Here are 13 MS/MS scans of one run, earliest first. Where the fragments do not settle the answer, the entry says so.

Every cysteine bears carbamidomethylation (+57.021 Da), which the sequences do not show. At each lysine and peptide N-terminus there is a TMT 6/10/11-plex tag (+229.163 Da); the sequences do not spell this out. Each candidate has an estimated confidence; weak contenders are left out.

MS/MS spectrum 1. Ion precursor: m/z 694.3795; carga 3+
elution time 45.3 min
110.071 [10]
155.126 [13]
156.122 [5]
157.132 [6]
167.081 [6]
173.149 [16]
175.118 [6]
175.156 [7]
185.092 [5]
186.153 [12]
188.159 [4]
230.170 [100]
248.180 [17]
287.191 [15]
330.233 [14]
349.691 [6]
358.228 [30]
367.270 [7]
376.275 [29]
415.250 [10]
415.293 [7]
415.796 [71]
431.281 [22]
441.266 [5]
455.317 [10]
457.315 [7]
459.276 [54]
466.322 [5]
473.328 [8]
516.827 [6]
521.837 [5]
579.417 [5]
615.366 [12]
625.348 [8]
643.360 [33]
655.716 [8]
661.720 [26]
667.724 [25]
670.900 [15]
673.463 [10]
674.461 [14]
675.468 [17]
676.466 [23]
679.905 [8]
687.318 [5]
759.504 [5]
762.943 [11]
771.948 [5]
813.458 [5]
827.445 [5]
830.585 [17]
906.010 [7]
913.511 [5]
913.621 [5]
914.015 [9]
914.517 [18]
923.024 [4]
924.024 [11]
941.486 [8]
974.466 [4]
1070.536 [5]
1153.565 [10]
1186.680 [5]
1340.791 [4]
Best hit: GATPSPSNET[Phospho]PKK (confidence 99%)
Modifications: phosphorylation on T10; Bond coverage: 10 of 12
Fragment assignments: 167.081 (int. PS-H2O), 185.092 (int. PS), 230.170 (tag ion), 287.191 (b1), 330.233 (a2), 358.228 (b2), 367.270 (y2^2+), 376.275 (y1), 415.796 (y3^2+), 431.281 (a3), 441.266 (b3-H2O), 455.317 (int. PK), 457.315 (y4-H3PO4^2+), 459.276 (b3), 521.837 (y5-H3PO4^2+), 615.366 (a5), 625.348 (b5-H2O), 643.360 (b5), 661.720 (prec-H3PO4^3+), 670.900 (y8-H3PO4^2+), 762.943 (y10-H3PO4^2+), 813.458 (y11-H3PO4^2+), 827.445 (b7), 830.585 (y3), 913.621 (y4-H3PO4), 941.486 (b8), 1070.536 (b9), 1153.565 (b10-H3PO4), 1340.791 (y8-H3PO4)

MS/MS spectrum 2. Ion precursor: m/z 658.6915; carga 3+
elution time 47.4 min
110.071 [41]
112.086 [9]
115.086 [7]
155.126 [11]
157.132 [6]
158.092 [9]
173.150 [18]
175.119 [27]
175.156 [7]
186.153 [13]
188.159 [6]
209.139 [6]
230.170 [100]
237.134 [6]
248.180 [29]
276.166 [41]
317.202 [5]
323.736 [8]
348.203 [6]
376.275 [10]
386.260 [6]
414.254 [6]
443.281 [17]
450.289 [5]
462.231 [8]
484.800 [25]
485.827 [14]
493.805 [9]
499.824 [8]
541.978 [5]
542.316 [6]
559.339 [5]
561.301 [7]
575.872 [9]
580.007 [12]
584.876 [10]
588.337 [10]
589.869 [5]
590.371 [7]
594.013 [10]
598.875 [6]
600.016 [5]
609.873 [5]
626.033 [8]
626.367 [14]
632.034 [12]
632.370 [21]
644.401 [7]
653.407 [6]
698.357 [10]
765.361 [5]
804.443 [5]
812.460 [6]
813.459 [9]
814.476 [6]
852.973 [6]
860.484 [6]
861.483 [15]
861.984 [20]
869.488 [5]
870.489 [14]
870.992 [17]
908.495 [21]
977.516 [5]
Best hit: PSQKS[Phospho]PLHVGETR (confidence 99%)
Modifications: phosphorylation on S5; Bond coverage: 9 of 12
Fragment assignments: 110.071 (imm. H), 112.086 (imm. R-NH3), 158.092 (y1-NH3), 175.119 (y1), 230.170 (tag ion), 276.166 (y2), 348.203 (int. PLH), 386.260 (a2), 414.254 (b2), 450.289 (b4^2+), 462.231 (y4), 484.800 (b5-H3PO4^2+), 542.316 (b3), 561.301 (y5), 589.869 (b7-H3PO4^2+), 626.033 (prec-H3PO4^3+), 626.367 (prec-H3PO4^3+ isotope), 698.357 (y6), 908.495 (y8), 977.516 (y9-H3PO4)

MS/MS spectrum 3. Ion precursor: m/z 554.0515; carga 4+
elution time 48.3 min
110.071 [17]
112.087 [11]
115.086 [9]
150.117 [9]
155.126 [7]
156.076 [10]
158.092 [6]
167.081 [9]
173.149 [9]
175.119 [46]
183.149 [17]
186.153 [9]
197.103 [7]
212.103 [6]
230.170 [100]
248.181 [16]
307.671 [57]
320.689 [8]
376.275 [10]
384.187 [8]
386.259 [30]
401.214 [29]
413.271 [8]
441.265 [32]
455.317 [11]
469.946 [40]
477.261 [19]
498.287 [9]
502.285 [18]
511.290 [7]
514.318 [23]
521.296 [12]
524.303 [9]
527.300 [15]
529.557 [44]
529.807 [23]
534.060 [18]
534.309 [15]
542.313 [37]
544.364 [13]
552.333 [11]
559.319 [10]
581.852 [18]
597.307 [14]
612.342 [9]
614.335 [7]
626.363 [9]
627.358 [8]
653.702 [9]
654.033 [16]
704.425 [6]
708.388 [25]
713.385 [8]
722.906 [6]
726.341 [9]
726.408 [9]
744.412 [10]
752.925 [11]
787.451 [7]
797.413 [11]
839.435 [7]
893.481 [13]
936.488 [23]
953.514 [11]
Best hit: PNTPS[Phospho]PKPLEGRPER (confidence 98%)
Modifications: phosphorylation on S5; Bond coverage: 7 of 14
Fragment assignments: 112.087 (imm. R-NH3), 158.092 (y1-NH3), 175.119 (y1), 230.170 (tag ion), 307.671 (y5^2+), 384.187 (y3-NH3), 401.214 (y3), 413.271 (a2), 441.265 (b2), 455.317 (int. PK), 469.946 (y10^3+), 477.261 (y8^2+), 514.318 (a3), 524.303 (b3-H2O), 529.557 (prec-H3PO4^4+), 529.807 (prec-H3PO4^4+ isotope), 542.313 (b3), 581.852 (b7-H3PO4^2+), 597.307 (y5-NH3), 614.335 (y5), 708.388 (b5-H3PO4), 787.451 (y12-H3PO4^2+), 839.435 (y7-NH3), 936.488 (y8-NH3), 953.514 (y8)

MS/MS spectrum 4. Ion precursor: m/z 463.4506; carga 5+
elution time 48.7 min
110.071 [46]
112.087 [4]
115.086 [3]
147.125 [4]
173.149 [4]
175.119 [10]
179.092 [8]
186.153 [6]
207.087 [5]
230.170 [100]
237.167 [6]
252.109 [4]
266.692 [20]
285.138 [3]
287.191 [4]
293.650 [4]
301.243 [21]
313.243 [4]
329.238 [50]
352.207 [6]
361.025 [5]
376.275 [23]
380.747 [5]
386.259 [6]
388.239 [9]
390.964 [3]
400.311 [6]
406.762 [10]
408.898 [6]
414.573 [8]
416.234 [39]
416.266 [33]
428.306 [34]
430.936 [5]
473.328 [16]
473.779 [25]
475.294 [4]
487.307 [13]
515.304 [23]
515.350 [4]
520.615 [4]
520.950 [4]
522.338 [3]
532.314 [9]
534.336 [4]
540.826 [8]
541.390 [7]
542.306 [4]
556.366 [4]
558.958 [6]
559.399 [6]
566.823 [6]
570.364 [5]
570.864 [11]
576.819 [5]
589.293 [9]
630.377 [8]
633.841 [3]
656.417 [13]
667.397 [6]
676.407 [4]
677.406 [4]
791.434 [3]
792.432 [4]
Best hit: VVLN[Deamidated]RHNS[Phospho]HDALDRK (confidence 90%)
Modifications: deamidation on N4 and phosphorylation on S8; Bond coverage: 13 of 14
Fragment assignments: 110.071 (imm. H), 112.087 (imm. R-NH3), 230.170 (tag ion), 252.109 (int. HN), 266.692 (y2^2+), 301.243 (a1), 329.238 (b1), 376.275 (y1), 380.747 (y4^2+), 400.311 (a2), 406.762 (b5^2+), 416.266 (y5^2+), 428.306 (b2), 473.779 (y6^2+), 475.294 (b6^2+), 515.350 (y2-NH3), 532.314 (b7^2+), 541.390 (b3), 542.306 (y7^2+), 566.823 (b8-H3PO4^2+), 576.819 (y8-H3PO4^2+), 630.377 (y3-NH3), 633.841 (y9-H3PO4^2+), 656.417 (b4)

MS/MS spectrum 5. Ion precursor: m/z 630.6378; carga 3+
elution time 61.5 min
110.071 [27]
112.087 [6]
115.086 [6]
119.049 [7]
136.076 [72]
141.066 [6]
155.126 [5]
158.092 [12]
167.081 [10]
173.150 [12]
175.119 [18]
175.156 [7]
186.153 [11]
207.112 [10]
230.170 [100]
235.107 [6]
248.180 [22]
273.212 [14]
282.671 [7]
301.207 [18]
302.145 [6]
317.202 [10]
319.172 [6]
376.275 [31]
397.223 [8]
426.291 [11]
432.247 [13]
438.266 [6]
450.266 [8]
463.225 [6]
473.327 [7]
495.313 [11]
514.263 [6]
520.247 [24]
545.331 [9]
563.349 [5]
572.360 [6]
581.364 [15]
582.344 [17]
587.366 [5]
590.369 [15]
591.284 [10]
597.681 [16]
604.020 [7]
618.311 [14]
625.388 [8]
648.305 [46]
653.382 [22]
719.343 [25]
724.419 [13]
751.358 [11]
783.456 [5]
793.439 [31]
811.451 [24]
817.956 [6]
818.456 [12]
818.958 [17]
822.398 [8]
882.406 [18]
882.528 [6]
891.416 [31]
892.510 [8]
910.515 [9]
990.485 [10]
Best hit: PVS[Phospho]SAASVYAGAGGSGSR (confidence 80%); alternatively PVSS[Phospho]AASVYAGAGGSGSR (confidence 20%)
Fragment assignments under the best match: 112.087 (imm. R-NH3), 136.076 (imm. Y), 158.092 (y1-NH3), 175.119 (y1), 207.112 (int. YA-CO), 230.170 (tag ion), 235.107 (int. YA), 302.145 (y3-NH3), 319.172 (y3), 426.291 (b2), 463.225 (y5), 495.313 (b3-H3PO4), 520.247 (y6), 582.344 (b4-H3PO4), 591.284 (y7), 648.305 (y8), 653.382 (b5-H3PO4), 719.343 (y9), 724.419 (b6-H3PO4), 751.358 (b5), 811.451 (b7-H3PO4), 822.398 (b6), 882.406 (y10), 891.416 (b7-H2O), 910.515 (b8-H3PO4), 990.485 (b8-H2O)

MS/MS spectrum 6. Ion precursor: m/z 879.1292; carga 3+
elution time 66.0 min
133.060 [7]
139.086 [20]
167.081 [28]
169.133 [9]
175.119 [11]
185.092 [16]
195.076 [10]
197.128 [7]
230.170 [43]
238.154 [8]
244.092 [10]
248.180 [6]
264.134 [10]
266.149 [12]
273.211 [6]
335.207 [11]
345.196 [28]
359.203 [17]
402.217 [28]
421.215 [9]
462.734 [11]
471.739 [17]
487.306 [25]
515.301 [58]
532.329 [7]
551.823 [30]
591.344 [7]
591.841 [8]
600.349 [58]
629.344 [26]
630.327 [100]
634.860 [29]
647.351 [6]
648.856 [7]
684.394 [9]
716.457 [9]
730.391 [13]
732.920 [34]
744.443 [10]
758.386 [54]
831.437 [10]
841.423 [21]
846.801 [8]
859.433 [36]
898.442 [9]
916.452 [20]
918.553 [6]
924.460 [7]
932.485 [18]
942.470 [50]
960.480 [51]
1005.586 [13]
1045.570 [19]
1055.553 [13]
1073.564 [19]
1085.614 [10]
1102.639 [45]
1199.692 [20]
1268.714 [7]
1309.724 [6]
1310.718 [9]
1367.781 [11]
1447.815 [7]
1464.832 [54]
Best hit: DGLN[Deamidated]QT[Phospho]TIPVSPPSTTKPSR (confidence 75%); alternatively DGLNQ[Deamidated]T[Phospho]TIPVSPPSTTKPSR (confidence 10%)
Fragment assignments under the best match: 167.081 (int. SP-H2O), 169.133 (int. PV-CO), 175.119 (y1), 185.092 (int. SP), 197.128 (int. PV), 230.170 (tag ion), 244.092 (int. N[Deamidated]Q), 345.196 (b1), 359.203 (y3), 402.217 (b2), 487.306 (a3), 515.301 (b3), 551.823 (y8^2+), 591.344 (y9-H2O^2+), 591.841 (y9-NH3^2+), 600.349 (y9^2+), 630.327 (b4), 634.860 (y10-H2O^2+), 684.394 (y11-H2O^2+), 716.457 (y4), 730.391 (a5), 732.920 (y12-H2O^2+), 744.443 (int. PSTTK), 758.386 (b5), 841.423 (b6-H3PO4), 918.553 (y6), 942.470 (b7-H3PO4), 1005.586 (y7), 1055.553 (b8-H3PO4), 1085.614 (y8-NH3), 1102.639 (y8), 1199.692 (y9), 1268.714 (y10-H2O), 1367.781 (y11-H2O), 1464.832 (y12-H2O)

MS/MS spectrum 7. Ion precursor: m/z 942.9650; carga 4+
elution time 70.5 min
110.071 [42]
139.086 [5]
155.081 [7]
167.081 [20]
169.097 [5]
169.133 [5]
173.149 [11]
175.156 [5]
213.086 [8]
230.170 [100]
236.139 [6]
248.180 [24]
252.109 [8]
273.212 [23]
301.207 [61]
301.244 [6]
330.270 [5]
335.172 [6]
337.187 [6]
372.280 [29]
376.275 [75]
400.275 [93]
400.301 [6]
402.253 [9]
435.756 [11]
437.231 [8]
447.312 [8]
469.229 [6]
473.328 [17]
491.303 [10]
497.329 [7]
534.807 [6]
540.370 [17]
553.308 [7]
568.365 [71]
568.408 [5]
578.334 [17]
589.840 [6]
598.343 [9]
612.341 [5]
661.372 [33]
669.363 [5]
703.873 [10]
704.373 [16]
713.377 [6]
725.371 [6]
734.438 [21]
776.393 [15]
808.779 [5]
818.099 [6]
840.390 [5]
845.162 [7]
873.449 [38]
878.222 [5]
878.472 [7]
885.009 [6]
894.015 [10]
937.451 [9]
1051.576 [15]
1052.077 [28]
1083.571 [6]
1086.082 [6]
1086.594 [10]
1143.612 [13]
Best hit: AVPAPS[Phospho]PGPTHNS[Phospho]PELGRPPAAGVLAPDM[Oxidation]SDK at M+1 (confidence 85%)
Modifications: phosphorylation on S6, phosphorylation on S13 and oxidation on M29; Bond coverage: 11 of 31
Fragment assignments: 110.071 (imm. H), 155.081 (int. PG), 169.097 (int. PA), 213.086 (int. PD), 230.170 (tag ion), 252.109 (int. HN), 273.212 (a1), 301.207 (b1), 337.187 (int. PPAA), 372.280 (a2), 376.275 (y1), 400.275 (b2), 437.231 (y6-CH4SO^2+), 469.229 (y6^2+), 491.303 (y2), 497.329 (b3), 540.370 (a4), 553.308 (int. PELGR), 568.365 (b4), 578.334 (y3), 612.341 (b11-H3PO4^2+), 661.372 (y4-CH4SO), 669.363 (b12-H3PO4^2+), 725.371 (y4), 734.438 (b6-H3PO4), 776.393 (y5-CH4SO), 840.390 (y5), 873.449 (y6-CH4SO), 937.451 (y6), 1051.576 (y19-CH4SO^2+), 1052.077 (y19-CH4SO^2+ isotope), 1083.571 (y19^2+)

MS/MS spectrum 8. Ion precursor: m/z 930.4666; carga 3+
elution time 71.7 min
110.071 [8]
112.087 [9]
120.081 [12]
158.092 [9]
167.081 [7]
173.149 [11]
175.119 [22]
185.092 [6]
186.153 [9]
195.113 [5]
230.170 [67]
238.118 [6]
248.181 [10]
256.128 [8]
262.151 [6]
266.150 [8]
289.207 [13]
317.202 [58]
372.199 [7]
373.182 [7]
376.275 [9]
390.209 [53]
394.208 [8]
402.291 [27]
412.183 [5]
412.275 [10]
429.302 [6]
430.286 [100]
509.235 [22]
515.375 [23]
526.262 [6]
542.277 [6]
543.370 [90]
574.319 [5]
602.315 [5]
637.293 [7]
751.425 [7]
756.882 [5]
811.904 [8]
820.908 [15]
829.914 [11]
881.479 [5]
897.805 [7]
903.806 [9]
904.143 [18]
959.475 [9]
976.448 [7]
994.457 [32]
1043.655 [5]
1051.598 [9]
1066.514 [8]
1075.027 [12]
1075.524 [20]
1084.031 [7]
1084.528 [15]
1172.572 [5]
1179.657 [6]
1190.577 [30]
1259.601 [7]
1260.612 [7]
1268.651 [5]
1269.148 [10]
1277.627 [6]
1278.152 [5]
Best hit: SLLPPAQDQPRS[Phospho]PVPSAFSDQSR (confidence 99%)
Modifications: phosphorylation on S12; Bond coverage: 10 of 22
Fragment assignments: 112.087 (imm. R-NH3), 120.081 (imm. F), 158.092 (y1-NH3), 167.081 (int. PS-H2O), 175.119 (y1), 185.092 (int. PS), 195.113 (int. PP), 230.170 (tag ion), 238.118 (int. PSA-H2O), 256.128 (int. PSA), 262.151 (y2), 266.150 (int. PPA), 289.207 (a1), 317.202 (b1), 372.199 (y3-H2O), 373.182 (y3-NH3), 390.209 (y3), 394.208 (int. PPAQ), 402.291 (a2), 412.183 (int. PAQD), 412.275 (b2-H2O), 430.286 (b2), 509.235 (int. PPAQD), 515.375 (a3), 543.370 (b3), 637.293 (int. PPAQDQ), 751.425 (b12-H3PO4^2+), 756.882 (y14-H3PO4^2+), 820.908 (y15-H3PO4^2+), 897.805 (prec-H3PO4^3+), 976.448 (y9-H2O), 994.457 (y9), 1051.598 (b8), 1075.027 (y20-H3PO4^2+), 1075.524 (y10-H2O), 1172.572 (y11-H2O), 1179.657 (b9), 1190.577 (y11), 1259.601 (y12-H3PO4), 1260.612 (y12-H3PO4 isotope)

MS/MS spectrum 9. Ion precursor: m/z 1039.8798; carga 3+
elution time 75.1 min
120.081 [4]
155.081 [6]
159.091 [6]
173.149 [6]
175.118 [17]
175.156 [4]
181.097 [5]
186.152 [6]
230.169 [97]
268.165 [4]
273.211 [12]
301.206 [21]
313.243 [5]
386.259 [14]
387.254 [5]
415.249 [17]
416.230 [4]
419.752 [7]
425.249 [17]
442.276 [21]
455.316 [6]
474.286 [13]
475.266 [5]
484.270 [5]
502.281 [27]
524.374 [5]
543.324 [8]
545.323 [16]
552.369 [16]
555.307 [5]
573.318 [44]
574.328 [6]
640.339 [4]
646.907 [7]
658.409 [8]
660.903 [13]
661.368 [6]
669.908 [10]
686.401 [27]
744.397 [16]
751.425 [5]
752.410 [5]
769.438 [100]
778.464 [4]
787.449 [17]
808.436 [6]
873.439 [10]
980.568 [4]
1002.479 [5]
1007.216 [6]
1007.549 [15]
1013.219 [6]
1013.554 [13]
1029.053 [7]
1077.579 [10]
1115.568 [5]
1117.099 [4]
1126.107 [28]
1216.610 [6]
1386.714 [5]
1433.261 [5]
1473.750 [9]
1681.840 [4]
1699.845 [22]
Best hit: ANSALTPPKPESGLT[Phospho]LQ[Deamidated]ESNTPGLR (confidence 90%)
Modifications: phosphorylation on T15 and deamidation on Q17; Bond coverage: 14 of 24
Fragment assignments: 155.081 (int. PG), 175.118 (y1), 230.169 (tag ion), 268.165 (int. PGL), 273.211 (a1), 301.206 (b1), 387.254 (a2), 415.249 (b2), 425.249 (y4-NH3), 442.276 (y4), 455.316 (int. PK), 474.286 (a3), 484.270 (b3-H2O), 502.281 (b3), 543.324 (y5), 545.323 (a4), 552.369 (int. PPK), 555.307 (b4-H2O), 573.318 (b4), 640.339 (y6-NH3), 658.409 (a5), 660.903 (b9-H2O^2+), 669.908 (b9^2+), 686.401 (b5), 744.397 (y7), 769.438 (b6-H2O), 778.464 (int. PPKPE), 787.449 (b6), 873.439 (y8), 1002.479 (y9), 1007.216 (prec-H3PO4^3+), 1007.549 (prec-H3PO4^3+ isotope), 1115.568 (y10), 1117.099 (y19-H3PO4^2+), 1216.610 (y20^2+), 1681.840 (y16-H3PO4)

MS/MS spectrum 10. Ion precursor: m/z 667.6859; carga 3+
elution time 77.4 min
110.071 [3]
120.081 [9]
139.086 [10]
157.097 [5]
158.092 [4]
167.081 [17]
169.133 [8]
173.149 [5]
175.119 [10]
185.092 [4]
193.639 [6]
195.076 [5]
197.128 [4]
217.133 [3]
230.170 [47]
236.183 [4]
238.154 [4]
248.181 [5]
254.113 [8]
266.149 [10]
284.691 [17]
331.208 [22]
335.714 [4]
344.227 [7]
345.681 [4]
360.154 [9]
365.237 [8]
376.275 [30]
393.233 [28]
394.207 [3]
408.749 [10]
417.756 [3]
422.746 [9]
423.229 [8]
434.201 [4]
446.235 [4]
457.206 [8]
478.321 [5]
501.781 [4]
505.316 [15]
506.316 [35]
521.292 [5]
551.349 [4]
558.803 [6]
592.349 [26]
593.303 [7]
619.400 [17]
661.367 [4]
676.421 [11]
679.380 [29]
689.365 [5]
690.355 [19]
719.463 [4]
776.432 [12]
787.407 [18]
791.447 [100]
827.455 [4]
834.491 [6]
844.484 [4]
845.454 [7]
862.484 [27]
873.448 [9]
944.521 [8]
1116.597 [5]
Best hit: YLLGDAPVSPS[Phospho]SQ[Deamidated]K (confidence 90%)
Modifications: phosphorylation on S11 and deamidation on Q13; Bond coverage: 9 of 13
Fragment assignments: 157.097 (int. SP-CO), 167.081 (int. SP-H2O), 169.133 (int. PV-CO), 185.092 (int. SP), 197.128 (int. PV), 230.170 (tag ion), 365.237 (a1), 376.275 (y1), 393.233 (b1), 423.229 (y6-H3PO4^2+), 478.321 (a2), 505.316 (y2), 506.316 (b2), 521.292 (y8-H3PO4^2+), 592.349 (y3), 619.400 (b3), 661.367 (y4-H3PO4), 676.421 (b4), 791.447 (b5), 834.491 (a6), 845.454 (y6-H3PO4), 862.484 (b6), 944.521 (y7-H3PO4)

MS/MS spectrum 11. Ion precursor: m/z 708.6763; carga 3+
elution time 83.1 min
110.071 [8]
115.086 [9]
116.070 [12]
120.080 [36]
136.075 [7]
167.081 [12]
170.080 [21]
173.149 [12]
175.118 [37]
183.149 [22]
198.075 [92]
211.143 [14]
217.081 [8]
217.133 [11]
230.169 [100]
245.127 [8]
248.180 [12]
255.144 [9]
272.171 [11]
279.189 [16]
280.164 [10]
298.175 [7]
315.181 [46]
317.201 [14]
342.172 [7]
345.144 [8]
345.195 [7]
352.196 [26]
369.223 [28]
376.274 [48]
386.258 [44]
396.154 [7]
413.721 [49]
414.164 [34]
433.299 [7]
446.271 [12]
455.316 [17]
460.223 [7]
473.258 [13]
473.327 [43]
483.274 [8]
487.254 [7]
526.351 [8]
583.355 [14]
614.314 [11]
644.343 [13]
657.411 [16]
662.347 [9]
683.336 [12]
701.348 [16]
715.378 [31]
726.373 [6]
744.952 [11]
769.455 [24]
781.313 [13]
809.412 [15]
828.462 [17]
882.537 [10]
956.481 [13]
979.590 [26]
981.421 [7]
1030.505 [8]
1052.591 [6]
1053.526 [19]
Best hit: RQN[Deamidated]NT[Phospho]FPFFSEGITR (confidence 60%); alternatively RQ[Deamidated]NNT[Phospho]FPFFSEGITR (confidence 10%)
Fragment assignments under the best match: 120.080 (imm. F), 175.118 (y1), 230.169 (tag ion), 315.181 (b3^2+), 413.721 (b5-H3PO4^2+), 446.271 (y4), 487.254 (b6-H3PO4^2+), 662.347 (y6), 726.373 (b4-NH3), 809.412 (y7), 956.481 (y8), 1053.526 (y9)

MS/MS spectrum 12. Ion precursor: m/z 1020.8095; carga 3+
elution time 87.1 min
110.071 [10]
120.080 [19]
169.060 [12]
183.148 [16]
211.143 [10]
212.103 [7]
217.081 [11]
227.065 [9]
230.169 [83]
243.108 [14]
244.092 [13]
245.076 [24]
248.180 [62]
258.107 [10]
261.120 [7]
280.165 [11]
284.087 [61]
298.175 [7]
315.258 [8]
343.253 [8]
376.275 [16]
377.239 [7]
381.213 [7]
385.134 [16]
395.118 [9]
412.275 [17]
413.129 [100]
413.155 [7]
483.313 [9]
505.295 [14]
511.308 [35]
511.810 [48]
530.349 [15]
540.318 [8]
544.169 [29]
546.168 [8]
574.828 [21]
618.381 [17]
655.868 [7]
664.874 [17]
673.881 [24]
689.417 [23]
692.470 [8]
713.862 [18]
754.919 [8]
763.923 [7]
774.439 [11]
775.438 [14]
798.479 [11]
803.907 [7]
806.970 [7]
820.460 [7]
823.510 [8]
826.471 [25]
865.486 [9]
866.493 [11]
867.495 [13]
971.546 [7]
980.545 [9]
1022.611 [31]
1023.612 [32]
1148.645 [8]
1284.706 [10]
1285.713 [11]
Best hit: FQLAHPRS[Phospho]PT[Phospho]PTLPLSTSSFDEQN at M+1 (confidence 35%); alternatively FQLAHPRS[Phospho]PTPTLPLS[Phospho]TSSFDEQN at M+1 (confidence 10%); alternatively FQLAHPRS[Phospho]PTPTLPLSTSS[Phospho]FDEQN at M+1 (confidence 10%); alternatively FQLAHPRS[Phospho]PTPTLPLSTS[Phospho]SFDEQN at M+1 (confidence 10%)
Fragment assignments under the best match: 110.071 (imm. H), 120.080 (imm. F), 230.169 (tag ion), 243.108 (y2-H2O), 244.092 (y2-NH3), 261.120 (y2), 377.239 (b1), 505.295 (b2), 540.318 (b7^2+), 574.828 (b8-H3PO4^2+), 618.381 (b3), 689.417 (b4), 713.862 (b10-H3PO4^2+), 798.479 (a5), 826.471 (b5), 1148.645 (b8-H3PO4)

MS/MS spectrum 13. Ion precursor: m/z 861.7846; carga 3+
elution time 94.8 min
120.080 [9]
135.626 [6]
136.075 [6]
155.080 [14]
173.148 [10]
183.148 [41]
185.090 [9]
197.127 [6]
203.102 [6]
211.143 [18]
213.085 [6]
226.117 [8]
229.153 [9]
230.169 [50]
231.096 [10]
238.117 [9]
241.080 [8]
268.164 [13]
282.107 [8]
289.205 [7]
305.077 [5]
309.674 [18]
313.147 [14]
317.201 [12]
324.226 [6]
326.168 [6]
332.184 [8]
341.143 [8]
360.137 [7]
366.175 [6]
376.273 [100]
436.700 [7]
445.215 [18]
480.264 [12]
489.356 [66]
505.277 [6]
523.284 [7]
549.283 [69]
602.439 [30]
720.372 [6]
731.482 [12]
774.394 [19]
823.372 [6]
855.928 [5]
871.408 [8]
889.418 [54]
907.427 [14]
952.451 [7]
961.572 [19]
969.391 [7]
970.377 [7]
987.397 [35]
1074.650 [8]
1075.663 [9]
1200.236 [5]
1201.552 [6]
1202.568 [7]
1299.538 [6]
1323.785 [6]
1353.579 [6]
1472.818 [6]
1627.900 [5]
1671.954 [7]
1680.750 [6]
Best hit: SYS[Phospho]PQDPSAGPLLTEELIK (confidence 99%)
Modifications: phosphorylation on S3; Bond coverage: 10 of 18
Fragment assignments: 136.075 (imm. Y), 155.080 (int. GP), 183.148 (int. PL-CO), 185.090 (int. PS), 203.102 (int. TE-CO), 211.143 (int. PL), 213.085 (int. DP), 226.117 (int. PQ), 230.169 (tag ion), 231.096 (int. TE), 268.164 (int. GPL), 289.205 (a1), 313.147 (int. PSAG), 317.201 (b1), 324.226 (int. PLL), 341.143 (int. PQD), 360.137 (int. TEE), 376.273 (y1), 480.264 (b2), 489.356 (y2), 523.284 (int. PSAGPL), 549.283 (b3-H3PO4), 602.439 (y3), 731.482 (y4), 774.394 (b5-H3PO4), 889.418 (b6-H3PO4), 961.572 (y6), 969.391 (b6-H2O), 970.377 (b6-NH3), 987.397 (b6), 1074.650 (y7), 1075.663 (y7 isotope), 1201.552 (b10-H3PO4), 1299.538 (b10)

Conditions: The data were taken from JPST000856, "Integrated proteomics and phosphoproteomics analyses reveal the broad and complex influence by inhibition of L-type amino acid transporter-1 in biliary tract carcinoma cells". Organism: Homo sapiens. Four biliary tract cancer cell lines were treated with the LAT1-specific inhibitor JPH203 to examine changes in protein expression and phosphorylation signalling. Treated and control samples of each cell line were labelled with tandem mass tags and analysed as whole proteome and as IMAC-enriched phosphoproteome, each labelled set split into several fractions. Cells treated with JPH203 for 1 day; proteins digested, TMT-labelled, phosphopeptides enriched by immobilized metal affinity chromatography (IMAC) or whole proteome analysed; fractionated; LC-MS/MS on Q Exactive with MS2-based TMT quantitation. The sample: strain: HuCCT1; material: biliary tract cancer cells; extract: IMAC phosphopeptide enrichment. Digestion of the proteins employed trypsin. Mass spectrometer used: Q Exactive.